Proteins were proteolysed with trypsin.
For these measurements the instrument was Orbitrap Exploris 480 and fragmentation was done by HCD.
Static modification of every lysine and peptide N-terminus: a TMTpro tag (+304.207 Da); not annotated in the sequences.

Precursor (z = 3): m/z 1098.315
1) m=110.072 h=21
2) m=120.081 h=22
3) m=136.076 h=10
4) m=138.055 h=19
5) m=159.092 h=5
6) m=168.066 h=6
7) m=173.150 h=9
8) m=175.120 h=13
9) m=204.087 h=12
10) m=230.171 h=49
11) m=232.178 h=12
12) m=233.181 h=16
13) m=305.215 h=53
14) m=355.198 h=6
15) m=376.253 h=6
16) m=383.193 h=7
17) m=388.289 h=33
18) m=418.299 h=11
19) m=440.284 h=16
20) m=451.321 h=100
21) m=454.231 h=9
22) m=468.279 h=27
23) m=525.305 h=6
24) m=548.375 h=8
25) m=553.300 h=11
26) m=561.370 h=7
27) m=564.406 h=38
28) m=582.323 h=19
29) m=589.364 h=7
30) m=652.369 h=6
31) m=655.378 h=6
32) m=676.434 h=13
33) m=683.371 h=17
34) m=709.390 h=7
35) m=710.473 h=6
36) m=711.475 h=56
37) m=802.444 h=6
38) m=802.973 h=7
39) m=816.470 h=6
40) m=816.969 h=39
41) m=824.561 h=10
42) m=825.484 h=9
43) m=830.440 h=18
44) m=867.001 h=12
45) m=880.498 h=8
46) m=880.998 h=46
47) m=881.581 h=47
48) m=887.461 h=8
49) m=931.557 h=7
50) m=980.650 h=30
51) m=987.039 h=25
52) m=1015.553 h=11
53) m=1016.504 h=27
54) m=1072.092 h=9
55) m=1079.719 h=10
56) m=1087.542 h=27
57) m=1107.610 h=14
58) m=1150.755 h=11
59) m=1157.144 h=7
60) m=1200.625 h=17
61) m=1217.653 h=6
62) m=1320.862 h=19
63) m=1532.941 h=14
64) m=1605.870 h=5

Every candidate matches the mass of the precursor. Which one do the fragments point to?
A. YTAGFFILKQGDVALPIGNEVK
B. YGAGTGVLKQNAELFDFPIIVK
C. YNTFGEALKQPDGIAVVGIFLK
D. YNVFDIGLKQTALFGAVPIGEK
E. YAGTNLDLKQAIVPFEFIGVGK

C, which is YNTFGEALKQPDGIAVVGIFLK. In terms of matched b and y ions, the counts are 3 for A, 3 for B, 25 for C, 3 for D and 2 for E.

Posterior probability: 99%
Annotated peaks: 451.321 [y1], 711.475 [y3], 305.215 [whole tag], 881.581 [y5], 880.998 [b10++], 816.969 [b9++], 564.406 [y2], 980.650 [y6], 1016.504 [b6], 468.279 [b1], 1087.542 [b7], 987.039 [b12++], 120.081 [imm F], 1320.862 [y10], 582.323 [b2], 830.440 [b4], 683.371 [b3], 1200.625 [b8], 440.284 [a1], 1532.941 [y12], 1107.610 [b15++], 553.300 [internal PDGIAV], 1150.755 [y8], 1015.553 [b13++], 824.561 [y4], 136.076 [imm Y], 1079.719 [y7], 1072.092 [b14++], 454.231 [internal PDGIA], 887.461 [b5], 1157.144 [b16++], 383.193 [internal PDGI], 561.370 [internal KQ], 802.444 [a4], 655.378 [a3]